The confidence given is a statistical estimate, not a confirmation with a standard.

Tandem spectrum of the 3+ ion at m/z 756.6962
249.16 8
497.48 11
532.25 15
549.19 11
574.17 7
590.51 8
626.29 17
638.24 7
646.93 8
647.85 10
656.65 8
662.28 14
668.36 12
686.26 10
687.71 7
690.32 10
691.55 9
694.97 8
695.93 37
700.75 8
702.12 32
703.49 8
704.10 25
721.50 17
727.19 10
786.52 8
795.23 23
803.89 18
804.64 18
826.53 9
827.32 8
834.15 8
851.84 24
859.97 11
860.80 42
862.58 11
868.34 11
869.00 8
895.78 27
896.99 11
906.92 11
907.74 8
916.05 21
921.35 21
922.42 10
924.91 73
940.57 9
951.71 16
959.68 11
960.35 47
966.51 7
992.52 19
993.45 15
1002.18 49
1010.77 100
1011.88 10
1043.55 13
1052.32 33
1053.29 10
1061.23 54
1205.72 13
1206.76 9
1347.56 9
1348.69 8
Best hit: GDFSSARTVAADNNSLLQATTE (0.99)
Elemental formula: C93H150N28O38
Precursor mass error: +0.1 ppm
Share of listed intensity explained: 49%
Backbone bonds with an ion: 12 of 21
From protein: Probable ADP-ribosylation factor-binding protein C25H2.16c (SPBC25H2.16c, P87157)
Protein positions: 306-327
Observed mass: 2267.067 Da
Residues the ladder does not order: G1-R7, T8-V9, D12-N13, S15-L16
Identified fragments:
1010.77 b20++
924.91 b18++
1061.23 b21++
960.35 b19++
860.80 b17++
704.10 b14++
921.35 b9+
992.52 b10+
803.89 b16++
721.50 b7+
532.25 b11++ or y5-NH3+
993.45 b10+ isotope
662.28 y6+
1205.72 y11+
549.19 y5+
862.58 y8+
922.42 b9+ isotope
1347.56 y13+
1206.76 y11+ isotope
646.93 b13++
694.97 b14-H2O++
249.16 y2+
1348.69 y13+ isotope

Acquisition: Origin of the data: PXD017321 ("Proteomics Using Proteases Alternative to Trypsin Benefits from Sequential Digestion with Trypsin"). Origin (species): Schizosaccharomyces pombe OY26. Instrument: LTQ Orbitrap Elite; fragmentation: CID. Fragments were measured at unit resolution, so match them within 0.5 m/z.